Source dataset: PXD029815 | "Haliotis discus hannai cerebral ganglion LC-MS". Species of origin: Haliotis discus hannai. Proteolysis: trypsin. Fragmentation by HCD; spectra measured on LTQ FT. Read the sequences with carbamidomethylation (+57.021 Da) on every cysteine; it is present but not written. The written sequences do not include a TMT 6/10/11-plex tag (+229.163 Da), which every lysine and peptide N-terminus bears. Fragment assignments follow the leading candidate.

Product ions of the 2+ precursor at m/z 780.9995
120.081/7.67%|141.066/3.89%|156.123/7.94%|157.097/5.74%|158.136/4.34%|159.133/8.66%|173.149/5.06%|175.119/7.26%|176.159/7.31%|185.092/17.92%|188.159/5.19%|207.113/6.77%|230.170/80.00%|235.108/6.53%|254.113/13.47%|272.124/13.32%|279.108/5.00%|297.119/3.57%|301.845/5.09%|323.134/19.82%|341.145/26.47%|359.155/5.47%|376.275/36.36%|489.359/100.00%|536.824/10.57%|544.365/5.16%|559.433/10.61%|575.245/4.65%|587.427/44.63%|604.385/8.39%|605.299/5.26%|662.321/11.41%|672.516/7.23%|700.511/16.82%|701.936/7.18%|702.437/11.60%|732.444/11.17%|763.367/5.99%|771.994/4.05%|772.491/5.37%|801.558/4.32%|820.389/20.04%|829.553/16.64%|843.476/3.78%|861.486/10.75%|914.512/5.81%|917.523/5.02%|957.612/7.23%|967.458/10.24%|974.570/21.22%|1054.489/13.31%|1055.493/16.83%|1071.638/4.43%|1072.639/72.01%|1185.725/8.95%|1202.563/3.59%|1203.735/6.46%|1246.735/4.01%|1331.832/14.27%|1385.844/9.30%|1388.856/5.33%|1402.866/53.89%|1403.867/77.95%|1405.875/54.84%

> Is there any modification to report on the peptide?
No, there is none to report.

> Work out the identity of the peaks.
376.275 = y1 +K; 489.359 = y2 +I; 732.444 = y4 +EN; 861.486 = y5 +E; 974.570 = y6 +L; 587.427 = b1 +K; 700.511 = b2 +L; 829.553 = b3 +E; 1072.639 = b5 +EN; 536.824 = b5++; 1185.725 = b6 +I; 843.476 = y5-H2O; 559.433 = a1; 672.516 = a2; 801.558 = a3; 771.994 = prec-H2O++; 772.491 = prec-NH3++; 230.170 = intact tag

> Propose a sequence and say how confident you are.
1. KLEENIK (highly likely, 90%)

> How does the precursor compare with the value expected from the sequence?
With a calculated m/z of 781.0000, the error comes to -0.7 ppm.